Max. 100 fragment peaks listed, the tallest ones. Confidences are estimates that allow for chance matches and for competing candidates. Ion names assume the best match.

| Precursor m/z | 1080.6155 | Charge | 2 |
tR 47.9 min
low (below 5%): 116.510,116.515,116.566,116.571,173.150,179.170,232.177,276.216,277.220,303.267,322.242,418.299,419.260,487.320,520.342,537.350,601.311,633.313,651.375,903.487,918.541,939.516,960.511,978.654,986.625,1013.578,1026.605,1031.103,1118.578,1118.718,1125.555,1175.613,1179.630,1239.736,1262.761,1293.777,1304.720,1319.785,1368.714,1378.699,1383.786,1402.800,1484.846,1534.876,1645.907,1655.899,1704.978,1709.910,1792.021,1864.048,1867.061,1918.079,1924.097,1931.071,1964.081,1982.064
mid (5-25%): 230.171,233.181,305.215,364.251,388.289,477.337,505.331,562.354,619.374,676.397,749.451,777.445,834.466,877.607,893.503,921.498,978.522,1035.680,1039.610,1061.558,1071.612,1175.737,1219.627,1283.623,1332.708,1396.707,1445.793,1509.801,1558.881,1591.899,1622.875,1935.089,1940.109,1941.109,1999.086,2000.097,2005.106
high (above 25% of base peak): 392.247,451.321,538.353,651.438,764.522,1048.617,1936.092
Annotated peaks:
305.215  intact tag
364.251  a1
392.247  b1
451.321  y1
477.337  a2
487.320  b2-H2O
505.331  b2
520.342  y2-H2O
538.353  y2
562.354  b3
619.374  b4
651.438  y3
676.397  b5
749.451  a6
764.522  y4
777.445  b6
834.466  b7
877.607  y5
893.503  a8
903.487  b8-H2O
921.498  b8
960.511  b9-H2O
978.522  b9
978.654  y6
1035.680  y7
1048.617  parent-CH4SO 2+
1061.558  b10-CH4SO
1071.612  parent-H2O 2+
1118.578  b11-CH4SO
1118.718  y8-CH4SO
1125.555  b10
1175.737  y9-CH4SO
1219.627  b12-CH4SO
1239.736  y9
1262.761  y10-CH4SO
1283.623  b12
1319.785  y11-CH4SO
1332.708  b13-CH4SO
1368.714  a13
1378.699  b13-H2O
1383.786  y11
1396.707  b13
1445.793  b14-CH4SO
1484.846  y12
1509.801  b14
1534.876  y14-CH4SO
1558.881  b15-CH4SO
1591.899  y15-CH4SO
1622.875  b15
1645.907  b16-CH4SO
1655.899  y15
1704.978  y16-CH4SO
1709.910  b16
Best candidate: [TMTpro]-SLGGGTGSGM[Oxidation]GTLLISK[TMTpro] 0.50; [TMTpro]-SLGGGTGSGM[Oxidation]GTLLLSK[TMTpro] 0.50

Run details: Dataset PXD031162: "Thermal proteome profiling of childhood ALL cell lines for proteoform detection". Sample source (organism): Homo sapiens. Experimental condition: material: cells; health: childhood B cell precursor acute lymphoblastic leukemia; extract: soluble protein after heat treatment; fraction: 57. The protease here was trypsin. Instrument: Q Exactive HF; fragmentation: HCD.